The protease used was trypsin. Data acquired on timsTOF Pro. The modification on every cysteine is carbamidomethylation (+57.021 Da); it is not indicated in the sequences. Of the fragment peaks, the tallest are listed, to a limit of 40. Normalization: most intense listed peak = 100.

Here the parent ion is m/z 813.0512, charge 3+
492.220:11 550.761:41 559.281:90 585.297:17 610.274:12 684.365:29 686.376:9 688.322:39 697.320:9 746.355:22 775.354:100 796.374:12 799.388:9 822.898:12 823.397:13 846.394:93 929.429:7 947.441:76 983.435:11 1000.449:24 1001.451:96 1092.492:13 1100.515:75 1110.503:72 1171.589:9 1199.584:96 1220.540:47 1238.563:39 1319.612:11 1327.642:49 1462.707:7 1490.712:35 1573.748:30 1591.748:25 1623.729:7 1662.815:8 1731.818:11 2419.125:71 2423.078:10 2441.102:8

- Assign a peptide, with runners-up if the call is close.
  REDLAVDSDVVQYTASEPDTAR - near certain

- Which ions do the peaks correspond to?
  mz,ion
492.220,b9-H2O²⁺
550.761,b10²⁺
559.281,y5
585.297,b5
684.365,b6
688.322,y6
775.354,y7
796.374,b14²⁺
799.388,b7
822.898,b15-H2O²⁺
823.397,b15-H2O²⁺+i
846.394,y8
929.429,y9-H2O
947.441,y9
983.435,b9-H2O
1001.451,b9
1092.492,y10-H2O
1100.515,b10
1110.503,y10
1171.589,a11
1199.584,b11
1220.540,y11-H2O
1238.563,y11
1319.612,y12-H2O
1327.642,b12
1462.707,a13
1490.712,b13
1573.748,b14-H2O
1591.748,b14
1731.818,b16-H2O

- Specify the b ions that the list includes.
  b5, b6, b7, b9, b10, b11, b12, b13 and b14.

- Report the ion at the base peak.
  It is y7 at m/z 775.354: the last 7 residues (SEPDTAR), charge 1+.

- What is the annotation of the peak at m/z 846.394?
  That peak, m/z 846.394, is y8: the last 8 residues (ASEPDTAR), charge 1+.

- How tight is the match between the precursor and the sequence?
  That is an error of -3.6 ppm, since the calculated m/z is 813.0541.